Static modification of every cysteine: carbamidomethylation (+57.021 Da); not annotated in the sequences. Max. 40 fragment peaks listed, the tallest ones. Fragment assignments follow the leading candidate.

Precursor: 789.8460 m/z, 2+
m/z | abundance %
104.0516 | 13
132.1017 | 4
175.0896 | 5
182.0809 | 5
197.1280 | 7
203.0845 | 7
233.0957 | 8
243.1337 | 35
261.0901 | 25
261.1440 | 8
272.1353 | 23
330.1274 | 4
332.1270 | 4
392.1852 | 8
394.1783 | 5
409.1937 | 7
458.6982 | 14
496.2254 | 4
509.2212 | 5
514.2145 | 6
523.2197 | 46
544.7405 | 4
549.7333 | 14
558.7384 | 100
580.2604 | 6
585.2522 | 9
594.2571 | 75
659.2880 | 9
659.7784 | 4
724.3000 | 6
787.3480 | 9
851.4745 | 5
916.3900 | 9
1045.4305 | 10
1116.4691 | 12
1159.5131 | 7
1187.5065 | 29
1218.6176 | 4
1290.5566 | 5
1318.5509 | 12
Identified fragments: 104.05 -> immonium M | 132.10 -> y1 | 175.09 -> int. AM-CO | 203.08 -> int. AM | 233.10 -> int. ME-CO | 243.13 -> y2-H2O | 261.09 -> int. ME | 261.14 -> y2 | 272.14 -> b2 | 330.13 -> int. EEA | 332.13 -> int. AME | 392.19 -> y3 | 394.18 -> b6++ | 409.19 -> b3 | 458.70 -> b7++ | 496.23 -> b4 | 514.21 -> b8-H2O++ | 523.22 -> b8++ | 549.73 -> b9-H2O++ | 558.74 -> b9++ | 585.25 -> b10-H2O++ | 594.26 -> b10++ | 659.29 -> b5 | 659.78 -> b11++ | 724.30 -> b12++ | 787.35 -> b6 | 916.39 -> b7 | 1045.43 -> b8 | 1116.47 -> b9 | 1159.51 -> a10 | 1187.51 -> b10 | 1290.56 -> a11 | 1318.55 -> b11
Likeliest peptide: RDHSYQEEAAMEL (0.99)
Modifications: none
Formula: C65H99N19O25S
Precursor mass error: -0.4 ppm
Intensity explained: 93%
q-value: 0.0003
Protein match: Myelin-oligodendrocyte glycoprotein (MOG, Q16653)
Residues: 130-142
Taxon: Homo sapiens
Observed mass: 1577.677 Da

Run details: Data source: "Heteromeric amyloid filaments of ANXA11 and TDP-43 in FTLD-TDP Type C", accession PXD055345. The sample is from Homo sapiens. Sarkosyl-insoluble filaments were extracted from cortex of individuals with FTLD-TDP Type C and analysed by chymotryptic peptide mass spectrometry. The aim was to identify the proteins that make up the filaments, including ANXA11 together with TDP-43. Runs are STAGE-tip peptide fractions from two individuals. The sample: material: prefrontal cortex, sarkosyl-insoluble filament extract; clinical group: FTLD-TDP type C; extract: sarkosyl-insoluble, chymotrypsin digest; fraction: 1. Digestion of the proteins employed chymotrypsin. Instrument: Q Exactive Plus; fragmentation: HCD.